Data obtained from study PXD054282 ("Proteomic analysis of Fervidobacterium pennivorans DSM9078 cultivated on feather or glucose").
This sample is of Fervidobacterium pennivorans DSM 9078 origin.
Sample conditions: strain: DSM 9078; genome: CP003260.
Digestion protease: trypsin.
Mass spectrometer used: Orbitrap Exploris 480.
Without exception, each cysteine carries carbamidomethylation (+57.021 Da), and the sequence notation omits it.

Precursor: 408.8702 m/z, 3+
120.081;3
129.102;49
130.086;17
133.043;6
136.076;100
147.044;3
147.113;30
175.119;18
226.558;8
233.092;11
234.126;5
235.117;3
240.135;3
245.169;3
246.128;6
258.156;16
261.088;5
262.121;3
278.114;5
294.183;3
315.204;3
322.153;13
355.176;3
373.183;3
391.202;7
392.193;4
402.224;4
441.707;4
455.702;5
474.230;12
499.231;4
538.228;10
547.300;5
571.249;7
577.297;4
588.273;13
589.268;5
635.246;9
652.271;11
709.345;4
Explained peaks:
129.10 y1-H2O
130.09 y1-NH3
133.04 C(cam) immonium
147.11 y1
315.20 y3
355.18 y6²⁺
455.70 b7²⁺
499.23 b4-NH3
709.35 y6
Likeliest peptide: KCLNPHCPAK
Estimated confidence: likely, 65%
Next best: other (long shot, 35%)
Neutral mass: 1223.589 Da